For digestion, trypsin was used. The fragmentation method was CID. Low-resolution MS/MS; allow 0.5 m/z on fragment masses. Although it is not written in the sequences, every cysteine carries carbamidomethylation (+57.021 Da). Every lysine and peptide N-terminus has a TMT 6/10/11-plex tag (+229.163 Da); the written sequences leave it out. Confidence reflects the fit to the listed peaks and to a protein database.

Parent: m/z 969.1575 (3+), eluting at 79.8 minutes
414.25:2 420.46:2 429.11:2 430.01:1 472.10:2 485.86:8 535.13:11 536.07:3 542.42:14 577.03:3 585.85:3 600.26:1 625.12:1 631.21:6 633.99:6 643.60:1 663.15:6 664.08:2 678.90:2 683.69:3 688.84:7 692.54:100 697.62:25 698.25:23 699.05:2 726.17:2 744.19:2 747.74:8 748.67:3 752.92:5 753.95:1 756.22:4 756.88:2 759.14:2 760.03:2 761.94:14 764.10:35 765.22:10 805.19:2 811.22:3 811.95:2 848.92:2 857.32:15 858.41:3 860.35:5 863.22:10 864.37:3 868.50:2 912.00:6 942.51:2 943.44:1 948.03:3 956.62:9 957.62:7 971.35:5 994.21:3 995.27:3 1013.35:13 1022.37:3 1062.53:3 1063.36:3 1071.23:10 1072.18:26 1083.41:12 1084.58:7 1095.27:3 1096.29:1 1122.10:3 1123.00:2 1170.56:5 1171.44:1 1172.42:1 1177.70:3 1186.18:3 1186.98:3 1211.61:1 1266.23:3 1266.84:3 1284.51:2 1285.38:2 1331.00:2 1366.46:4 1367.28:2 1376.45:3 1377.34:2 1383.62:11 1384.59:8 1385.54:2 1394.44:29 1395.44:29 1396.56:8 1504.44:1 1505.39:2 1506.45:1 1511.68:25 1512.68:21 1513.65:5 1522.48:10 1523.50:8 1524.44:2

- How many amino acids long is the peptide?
  The peptide has 24 residues.

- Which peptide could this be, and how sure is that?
  IEQGSLILSNVQPSDTMVTQCEAR (0.99)

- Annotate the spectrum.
  535.13 [y4], 663.15 [y5], 764.10 [y6], 863.22 [y7], 994.21 [y8], 1095.27 [y9], 1394.44 [y12], 697.62 [y12^2], 1522.48 [y13], 761.94 [y13^2], 811.22 [y14^2], 744.19 [b5], 857.32 [b6], 1083.41 [b8], 542.42 [b8^2], 1170.56 [b9], 1383.62 [b11], 692.54 [b11^2], 1511.68 [b12], 956.62 [b16^2], 1071.23 [b18^2], 1122.10 [b19^2], 1376.45 [y12-H2O], 1062.53 [b18-H2O^2], 747.74 [b12-H2O^2 or b12-NH3^2], 1013.35 [b17-H2O^2 or b17-NH3^2], 536.07 [y4 M+1], 664.08 [y5 M+1], 765.22 [y6 M+1], 858.41 [b6 M+1], 864.37 [y7 M+1], 1084.58 [b8 M+1], 1096.29 [y9 M+1], 1171.44 [b9 M+1], 1377.34 [y12-H2O M+1], 1384.59 [b11 M+1], 1395.44 [y12 M+1], 1512.68 [b12 M+1], 1523.50 [y13 M+1]